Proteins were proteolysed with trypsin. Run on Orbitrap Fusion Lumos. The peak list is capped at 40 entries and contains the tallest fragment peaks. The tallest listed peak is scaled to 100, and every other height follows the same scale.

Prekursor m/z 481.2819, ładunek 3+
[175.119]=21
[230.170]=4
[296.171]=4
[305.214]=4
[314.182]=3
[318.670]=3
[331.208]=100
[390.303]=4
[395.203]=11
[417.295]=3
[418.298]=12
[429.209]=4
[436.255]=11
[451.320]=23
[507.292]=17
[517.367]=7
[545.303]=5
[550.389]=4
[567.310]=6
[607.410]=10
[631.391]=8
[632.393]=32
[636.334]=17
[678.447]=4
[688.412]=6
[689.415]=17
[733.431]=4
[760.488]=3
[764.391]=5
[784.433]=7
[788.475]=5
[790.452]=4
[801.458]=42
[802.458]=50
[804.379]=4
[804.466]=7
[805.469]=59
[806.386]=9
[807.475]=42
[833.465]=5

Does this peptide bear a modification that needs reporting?
Yes (a TMTpro tag on the N-terminus and a TMTpro tag on K8).

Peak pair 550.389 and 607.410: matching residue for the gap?
With a residue mass of 57.021, glycine (G) matches the gap of 57.021.

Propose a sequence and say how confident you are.
(tmtpro)-MAEQAGVK(tmtpro) [very high]

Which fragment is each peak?
- cleaved tag, 305.214
- b1+, 436.255
- y1+, 451.320
- b2+, 507.292
- y2+, 550.389
- y3+, 607.410
- b3+, 636.334
- y4+, 678.447
- b4+, 764.391

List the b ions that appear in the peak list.
b1, b2, b3 and b4.

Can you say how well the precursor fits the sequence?
Error -1.2 ppm vs. calculated m/z 481.2825.

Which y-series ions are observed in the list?
y1, y2, y3 and y4.